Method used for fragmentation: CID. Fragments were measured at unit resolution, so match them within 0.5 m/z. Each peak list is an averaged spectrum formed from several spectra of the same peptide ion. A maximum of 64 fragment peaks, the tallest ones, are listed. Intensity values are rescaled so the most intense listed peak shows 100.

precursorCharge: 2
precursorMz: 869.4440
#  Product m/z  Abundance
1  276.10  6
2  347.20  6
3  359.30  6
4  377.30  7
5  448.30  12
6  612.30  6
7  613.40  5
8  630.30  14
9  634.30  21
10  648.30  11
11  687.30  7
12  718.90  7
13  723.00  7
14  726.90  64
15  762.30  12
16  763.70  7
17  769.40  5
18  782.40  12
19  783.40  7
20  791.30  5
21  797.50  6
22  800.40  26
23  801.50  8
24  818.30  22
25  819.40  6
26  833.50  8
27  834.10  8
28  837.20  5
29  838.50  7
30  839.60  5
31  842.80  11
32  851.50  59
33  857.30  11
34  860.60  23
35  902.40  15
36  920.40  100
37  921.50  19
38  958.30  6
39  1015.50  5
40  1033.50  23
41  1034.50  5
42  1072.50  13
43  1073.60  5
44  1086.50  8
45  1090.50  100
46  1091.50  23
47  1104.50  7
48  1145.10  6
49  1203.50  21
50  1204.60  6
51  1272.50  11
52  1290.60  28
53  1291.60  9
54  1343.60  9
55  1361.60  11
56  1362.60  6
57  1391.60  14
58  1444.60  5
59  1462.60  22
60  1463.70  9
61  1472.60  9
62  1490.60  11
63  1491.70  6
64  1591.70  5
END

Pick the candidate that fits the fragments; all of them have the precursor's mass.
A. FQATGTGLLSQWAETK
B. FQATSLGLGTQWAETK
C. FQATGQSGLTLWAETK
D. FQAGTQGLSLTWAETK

FQATSLGLGTQWAETK, option B. Matched ions (b and y): 13 for A, 19 for B, 12 for C and 12 for D.

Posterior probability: 0.99
Matched peaks:
y3	377.30
y5	634.30
y6	762.30
y8	920.40
y9	1033.50
y10	1090.50
y11	1203.50
y13	1391.60
y14	1462.60
b2	276.10
b3	347.20
b6	648.30
b8	818.30
b11	1104.50
b13	1361.60
b14	1490.60
b15	1591.70
y8-H2O	902.40
y9-H2O	1015.50
y10-H2O	1072.50
y14-H2O	1444.60
y14-H2O²⁺	723.00
b6-H2O	630.30
b7-H2O	687.30
b8-H2O	800.40
b9-H2O	857.30
b10-H2O	958.30
b11-H2O	1086.50
b13-H2O	1343.60
b14-H2O	1472.60
y4 or b4	448.30
b12-H2O or y12-H2O	1272.50
y12 or b12	1290.60
precursor-H2O²⁺	860.60
b8-H2O isotope	801.50
b8 isotope	819.40
y8 isotope	921.50
y9 isotope	1034.50
y10-H2O isotope	1073.60
y10 isotope	1091.50
y11 isotope	1204.60
b13 isotope	1362.60
y14 isotope	1463.70
b14 isotope	1491.70